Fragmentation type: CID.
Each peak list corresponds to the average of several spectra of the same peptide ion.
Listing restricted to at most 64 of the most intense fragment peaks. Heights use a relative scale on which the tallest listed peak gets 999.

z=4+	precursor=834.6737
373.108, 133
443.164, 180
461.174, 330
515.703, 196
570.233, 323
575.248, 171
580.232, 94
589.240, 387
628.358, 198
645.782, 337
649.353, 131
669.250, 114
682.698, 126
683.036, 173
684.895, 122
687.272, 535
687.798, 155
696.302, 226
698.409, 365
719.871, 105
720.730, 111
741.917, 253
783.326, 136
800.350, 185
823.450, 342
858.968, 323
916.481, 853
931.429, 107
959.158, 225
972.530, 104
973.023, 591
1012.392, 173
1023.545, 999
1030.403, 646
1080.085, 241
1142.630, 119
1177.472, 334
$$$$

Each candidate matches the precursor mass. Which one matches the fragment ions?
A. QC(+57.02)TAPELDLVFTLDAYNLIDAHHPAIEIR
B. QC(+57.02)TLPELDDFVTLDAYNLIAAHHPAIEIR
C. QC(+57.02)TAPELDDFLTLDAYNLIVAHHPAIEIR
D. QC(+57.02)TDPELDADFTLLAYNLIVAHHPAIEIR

Choice C, QC(+57.02)TAPELDDFLTLDAYNLIVAHHPAIEIR.

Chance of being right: 0.99
Interpreted peaks: b4-H2O at 443.164 | b4 at 461.174 | internal-PELDD at 570.233 | y11++ at 628.358 | b6-H2O at 669.250 | y18+++ at 682.698 | y18+++ iso1 at 683.036 | y12++ at 684.895 | b6 at 687.272 | y6 at 698.409 | y13++ at 741.917 | b7-NH3 at 783.326 | b7 at 800.350 | y14++ at 823.450 | y15++ at 858.968 | y16++ at 916.481 | y25+++ at 959.158 | y8 at 972.530 | y17++ at 973.023 | b9-H2O at 1012.392 | y18++ at 1023.545 | b9 at 1030.403 | y19++ at 1080.085 | y10 at 1142.630 | b10 at 1177.472